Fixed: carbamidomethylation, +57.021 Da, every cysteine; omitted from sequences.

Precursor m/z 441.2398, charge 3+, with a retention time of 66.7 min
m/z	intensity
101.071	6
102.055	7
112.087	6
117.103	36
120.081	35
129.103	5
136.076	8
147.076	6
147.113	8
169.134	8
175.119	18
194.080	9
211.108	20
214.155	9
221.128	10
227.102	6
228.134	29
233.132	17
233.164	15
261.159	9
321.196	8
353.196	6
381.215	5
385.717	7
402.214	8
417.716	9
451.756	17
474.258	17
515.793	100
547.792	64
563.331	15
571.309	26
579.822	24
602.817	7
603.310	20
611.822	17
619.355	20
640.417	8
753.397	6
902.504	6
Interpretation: VQFLELNM[Oxidation]RR
Chance of being right: 99%
Modified residues: oxidation on M8
Chemical formula: C57H96N18O16S
Error: +0.2 ppm
Matched intensity: 61%
Backbone bonds with an ion: 6 of 9
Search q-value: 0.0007
Neutral mass: 1320.698 Da
Order not fixed by the main ion series: L6-R9
Marked peaks:
m/z 515.79: y8-CH4SO^2+
m/z 547.79: y8^2+
m/z 120.08: immonium F
m/z 228.13: b2
m/z 579.82: y9-CH4SO^2+
m/z 603.31: y9-NH3^2+
m/z 211.11: b2-NH3
m/z 175.12: y1
m/z 474.26: y7^2+
m/z 611.82: y9^2+
m/z 417.72: y6^2+
m/z 321.20: y5-CH4SO^2+
m/z 385.72: y6-CH4SO^2+
m/z 102.06: immonium E
m/z 602.82: y9-H2O^2+
m/z 353.20: y5^2+
m/z 112.09: immonium R-NH3
m/z 101.07: immonium Q

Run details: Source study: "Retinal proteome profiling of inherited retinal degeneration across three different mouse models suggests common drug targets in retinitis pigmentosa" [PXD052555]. Organism(s): Mus musculus. Experimental condition: material: retina; genotype: wild type; health: healthy; time: postnatal day 38; setting: dark rearing to postnatal day 28, then cyclic light rearing for 9 days; sex: female. Enzyme: trypsin. Which instrument and fragmentation? Q Exactive and HCD.